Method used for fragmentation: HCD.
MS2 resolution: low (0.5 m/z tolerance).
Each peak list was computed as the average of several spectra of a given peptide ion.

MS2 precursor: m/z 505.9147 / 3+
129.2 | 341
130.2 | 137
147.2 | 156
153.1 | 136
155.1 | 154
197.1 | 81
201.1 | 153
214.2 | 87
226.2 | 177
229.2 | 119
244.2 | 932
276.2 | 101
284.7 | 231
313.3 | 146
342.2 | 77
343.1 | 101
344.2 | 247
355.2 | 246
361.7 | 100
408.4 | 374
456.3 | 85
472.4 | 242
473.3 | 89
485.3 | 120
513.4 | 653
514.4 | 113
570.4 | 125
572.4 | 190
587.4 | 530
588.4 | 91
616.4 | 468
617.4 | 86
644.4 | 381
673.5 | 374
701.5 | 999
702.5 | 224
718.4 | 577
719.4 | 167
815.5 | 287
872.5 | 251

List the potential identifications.
GRELGMGPMDVEPK - 99%

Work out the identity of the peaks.
701.5 (b_7+); 244.2 (y_2+); 513.4 (b_5+); 718.4 (y_6+); 587.4 (y_5+); 616.4 (a_6+); 644.4 (b_6+); 408.4 (y_7++); 129.2 (y_1-H2O+); 815.5 (y_7+); 872.5 (y_8+); 355.2 (y_3-H2O+); 472.4 (y_4+); 702.5 (b_7+ 13C); 572.4 (b_11++); 226.2 (y_2-H2O+); 719.4 (y_6+ 13C); 147.2 (y_1+); 570.4 (y_5-NH3+); 514.4 (b_5+ 13C); 588.4 (y_5+ 13C); 473.3 (y_4+ 13C); 214.2 (b_2+); 456.3 (b_4+); 197.1 (b_2-NH3+); 342.2 (b_7-H2O++)

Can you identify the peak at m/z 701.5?
The ion b_7+ gives the peak at m/z 701.5; it corresponds to the first 7 residues (GRELGMG), charge 1+.

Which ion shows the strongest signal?
The ion b_7+ accounts for m/z 701.5: the first 7 residues (GRELGMG), charge 1+.

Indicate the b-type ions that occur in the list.
b2, b4, b5, b6, b7 and b11.

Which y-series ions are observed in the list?
y1, y2, y4, y5, y6, y7 and y8.